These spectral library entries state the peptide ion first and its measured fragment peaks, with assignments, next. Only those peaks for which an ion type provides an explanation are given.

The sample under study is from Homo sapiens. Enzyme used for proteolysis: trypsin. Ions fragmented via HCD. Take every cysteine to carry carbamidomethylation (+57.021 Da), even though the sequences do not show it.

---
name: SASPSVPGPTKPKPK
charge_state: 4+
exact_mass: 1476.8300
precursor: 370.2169
masses: [129.1028,130.0857,131.0820,147.1132,159.0773,226.1559,244.1664,246.1095,254.1141,256.1283,272.1259,317.2002,353.1812,389.2542,398.2585,412.1834,417.7656,426.7701,430.1948,466.2929,469.3142,475.2965,481.2793,597.4138,698.4559,795.5084,852.5320]
heights: [71,12,14,21,15,37,49,21,37,14,21,62,22,21,32,39,20,51,24,16,42,100,17,12,18,16,17]
annotation: ["y1-H2O","y1-NH3","a2","y1","b2","y2-H2O","y2","b3","SPS-H2O internal","ASP internal","SPS internal","y9^3+","PGPT internal","y7-H2O^2+","y7^2+","b5-H2O","y8-H2O^2+","y8^2+","b5","y9-H2O^2+","y4","y9^2+","PGPTK internal","y5","y6","y7","y8"]
Probability correct: 99%

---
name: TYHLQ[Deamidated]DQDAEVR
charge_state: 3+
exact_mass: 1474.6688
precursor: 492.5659
masses: [110.0722,136.0765,158.0932,159.0774,173.0928,175.1199,187.0723,201.0884,223.1566,237.1244,244.0939,251.1514,257.1621,273.1367,274.1887,301.1308,316.1147,350.1765,371.1653,380.1740,384.1684,385.2202,402.1794,403.2314,414.2153,456.2580,474.2696,487.2681,495.2225,515.2648,543.2601,571.2853,572.2736,589.2971,616.3083,626.2979,644.3074,700.3300,717.3553,741.3258,759.3359]
heights: [22,5,9,5,3,37,3,6,6,13,5,20,12,3,100,17,5,4,4,4,12,15,39,40,8,3,65,4,10,14,3,4,4,54,3,4,14,22,3,5,11]
annotation: ["H immonium","Y immonium","y1-NH3","DA-CO internal","AE-CO internal","y1","DA internal","AE internal","HL-CO internal","a2","DQ internal","HL internal","y2-NH3","YH-CO internal","y2","YH internal","DAE internal","y6-H2O^2+","b6-H2O^2+","b6^2+","b3-H2O","y3-H2O","b3","y3","YHL internal","y4-H2O","y4","a4","HLQ[Deamidated]D internal","b4","YHLQ[Deamidated] internal","y5-H2O","y5-NH3","y5","a5","b5-H2O","b5","y6-NH3","y6","b6-H2O","b6"]
Probability correct: 99%

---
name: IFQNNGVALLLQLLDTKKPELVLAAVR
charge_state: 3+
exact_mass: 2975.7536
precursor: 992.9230
masses: [120.0798,175.1179,230.1480,233.1632,243.1070,261.1580,276.1323,298.2104,341.2160,355.2322,389.2155,390.1741,411.2940,416.2584,468.3147,529.3426,600.2742,657.2951,741.4907,833.5116,834.0110,889.0304,897.5391,898.0416,954.0819,967.5869,1010.6235,1067.1650,1095.6813,1102.6825,1152.2175,1152.7240,1180.7301,1223.7781,1237.7560,1294.7731,1295.2725,1324.8201,1350.2924,1350.7858,1358.7891,1439.8508,1552.9302,1666.0193,1794.0688,1907.1636]
heights: [19,13,7,38,9,19,20,11,8,12,10,5,7,6,8,10,7,11,9,8,9,6,7,11,19,100,22,22,37,39,6,10,14,14,12,13,26,27,6,13,6,30,21,20,12,9]
annotation: ["F immonium","y1","TK internal","a2","QN internal","b2","FQ internal","ALL internal","GVAL internal","LLQ internal","b3","FQN internal","ALLL internal","y4","LLLQ internal","y5","b5-NH3","b6-NH3","y7","y15^2+","y15^2+ iso1","y16-NH3^2+","y16^2+","y16^2+ iso1","y17^2+","y9","y18^2+","y19^2+","y10","y20^2+","y21^2+","y21^2+ iso1","y22^2+","y11","y23^2+","y24^2+","y24^2+ iso1","y12","y25-NH3^2+","y25-NH3^2+ iso1","y25^2+","y13","y14","y15","y16","y17"]
Probability correct: 99%